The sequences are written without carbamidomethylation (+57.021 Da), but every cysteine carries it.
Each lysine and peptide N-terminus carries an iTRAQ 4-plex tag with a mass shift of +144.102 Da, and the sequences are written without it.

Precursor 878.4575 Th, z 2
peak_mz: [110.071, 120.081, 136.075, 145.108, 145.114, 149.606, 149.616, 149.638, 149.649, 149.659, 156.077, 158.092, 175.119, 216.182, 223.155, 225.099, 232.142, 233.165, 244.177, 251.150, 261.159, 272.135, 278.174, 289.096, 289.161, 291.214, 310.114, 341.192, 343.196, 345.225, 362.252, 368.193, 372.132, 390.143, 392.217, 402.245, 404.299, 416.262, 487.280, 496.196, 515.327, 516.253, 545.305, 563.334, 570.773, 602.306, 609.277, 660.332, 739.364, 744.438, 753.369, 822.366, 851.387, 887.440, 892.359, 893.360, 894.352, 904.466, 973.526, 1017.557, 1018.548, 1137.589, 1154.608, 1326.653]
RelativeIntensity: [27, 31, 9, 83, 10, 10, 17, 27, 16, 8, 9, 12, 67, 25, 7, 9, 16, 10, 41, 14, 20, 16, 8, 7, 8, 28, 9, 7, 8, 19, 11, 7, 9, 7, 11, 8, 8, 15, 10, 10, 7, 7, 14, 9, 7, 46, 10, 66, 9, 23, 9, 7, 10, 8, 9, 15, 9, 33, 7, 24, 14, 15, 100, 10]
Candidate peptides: {"VWGN(+0.98)HLCGATLLNR": "near certain"}
Molecular formula: C74[13C]3H122N23[15N]O21S; Error: -0.2 ppm; Organism: Mus musculus; Order not shown by the fragments: G8-A9
Peak annotations: Imm-H at 110.071 | cleaved tag at 145.108 | y1-NH3 at 158.092 | y1 at 175.119 | a1 at 216.182 | internal HL-CO at 223.155 | b1 at 244.177 | internal HL at 251.150 | y2-NH3 at 272.135 | internal CGA at 289.096 | y2 at 289.161 | internal GN(+0.98)H at 310.114 | internal GATL at 343.196 | internal CGAT at 390.143 | y3 at 402.245 | b3 at 487.280 | internal WGN(+0.98)H at 496.196 | y4 at 515.327 | b9^2 at 570.773 | b4 at 602.306 | b5 at 739.364 | y7 at 744.438 | y8-NH3 at 887.440 | y8 at 904.466 | y9 at 1017.557 | y10-NH3 at 1137.589 | y10 at 1154.608 | y12 at 1326.653

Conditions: The sample was prepared from Mus musculus. Recorded for this sample: material: sperm; itraq mix: Cmtm4 knockout and wild type. Cleaved with trypsin. The instrument was Q Exactive.